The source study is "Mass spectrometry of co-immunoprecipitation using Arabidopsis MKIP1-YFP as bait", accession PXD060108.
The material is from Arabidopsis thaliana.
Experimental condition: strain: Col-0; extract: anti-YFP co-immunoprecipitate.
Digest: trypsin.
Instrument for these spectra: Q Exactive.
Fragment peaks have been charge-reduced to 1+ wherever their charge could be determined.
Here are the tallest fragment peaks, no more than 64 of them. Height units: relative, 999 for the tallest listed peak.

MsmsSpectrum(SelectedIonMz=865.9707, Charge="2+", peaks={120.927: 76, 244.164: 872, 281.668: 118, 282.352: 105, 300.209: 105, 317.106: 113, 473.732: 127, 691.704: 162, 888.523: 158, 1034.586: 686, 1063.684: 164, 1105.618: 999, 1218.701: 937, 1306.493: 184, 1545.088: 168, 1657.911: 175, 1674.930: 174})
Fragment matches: 244.164 y2, 1034.586 y9, 1105.618 y10, 1218.701 y11, 317.106 b3
Best candidate: DSNPVLAFTTSQLLPK - high, 90%
Elemental formula: C78H127N19O25; Calculated monoisotopic mass: 1729.9251 Da; Precursor error: +1.0 ppm; Intensity explained: 68%; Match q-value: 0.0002; Measured neutral mass: 1729.927 Da